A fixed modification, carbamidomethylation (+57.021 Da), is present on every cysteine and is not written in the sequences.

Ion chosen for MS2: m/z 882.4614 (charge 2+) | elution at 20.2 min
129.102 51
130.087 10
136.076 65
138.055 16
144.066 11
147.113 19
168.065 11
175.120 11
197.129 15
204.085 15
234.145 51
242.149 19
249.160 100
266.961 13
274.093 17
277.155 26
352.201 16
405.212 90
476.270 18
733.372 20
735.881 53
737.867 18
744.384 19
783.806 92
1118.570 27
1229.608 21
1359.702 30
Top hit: YLQLQQEKEQELSK, firm, 99%
Modified residues: none | Elemental formula: C77H126N20O27 | Theoretical neutral mass: 1762.9101 Da | Mass error: -1.1 ppm | Intensity explained: 72% | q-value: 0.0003 | Protein: Golgi integral membrane protein 4 (Golim4, Q8BXA1) | Residues: 157-170 | Stretches of unproven order: Y1-L2, L4-Q5, Q6-K8, E9-Q10, E11-L12
Explained peaks: y1 147.11, y2 234.15, y4 476.27, y6 733.37, y9 1118.57, y11 1359.70, y12^2 744.38, b2 277.16, b3 405.21, y1-18 129.10, y1-17 130.09, y10-17 1229.61, y12-17^2 735.88, a2 249.16, internal-LQ 242.15, imm(Y) 136.08

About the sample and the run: Sample origin: Mus musculus. Conditions of this sample: strain: GAN-KP gastric cancer cells; material: extracellular vesicles from conditioned medium. The protease used was trypsin. MS instrument: Q Exactive.